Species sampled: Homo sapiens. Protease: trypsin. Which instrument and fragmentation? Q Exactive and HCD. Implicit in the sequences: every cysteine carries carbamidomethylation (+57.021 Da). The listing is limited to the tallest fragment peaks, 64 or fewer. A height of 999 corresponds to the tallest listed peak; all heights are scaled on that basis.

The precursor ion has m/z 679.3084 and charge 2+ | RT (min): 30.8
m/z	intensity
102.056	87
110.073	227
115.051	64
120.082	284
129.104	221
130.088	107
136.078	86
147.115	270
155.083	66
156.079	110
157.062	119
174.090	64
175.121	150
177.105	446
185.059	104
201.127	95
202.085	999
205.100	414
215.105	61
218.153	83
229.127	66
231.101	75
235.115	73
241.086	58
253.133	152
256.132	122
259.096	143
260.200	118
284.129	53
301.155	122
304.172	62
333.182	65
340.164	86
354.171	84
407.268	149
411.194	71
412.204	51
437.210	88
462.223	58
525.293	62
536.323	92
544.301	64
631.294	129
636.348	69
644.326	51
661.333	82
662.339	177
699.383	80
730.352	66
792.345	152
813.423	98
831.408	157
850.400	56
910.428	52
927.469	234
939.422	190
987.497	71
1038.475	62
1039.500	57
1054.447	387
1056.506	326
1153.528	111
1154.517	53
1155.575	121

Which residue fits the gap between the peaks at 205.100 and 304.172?
Difference 99.072, in line with valine (V) (residue mass 99.068).

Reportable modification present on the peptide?
The answer is no.

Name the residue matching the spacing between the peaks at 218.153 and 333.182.
The difference is 115.029, which corresponds to aspartate (D), residue mass 115.027.

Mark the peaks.
102.056: imm. E, 120.082: imm. F, 129.104: y1-H2O, 130.088: y1-NH3, 147.115: y1, 177.105: a2, 201.127: y2-NH3, 205.100: b2, 218.153: y2, 304.172: b3, 333.182: y3, 462.223: y4, 792.345: y7, 939.422: y8, 1054.447: y9, 1153.528: y10

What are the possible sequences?
GFVDFNSEEDAK
Confidence in the match: very high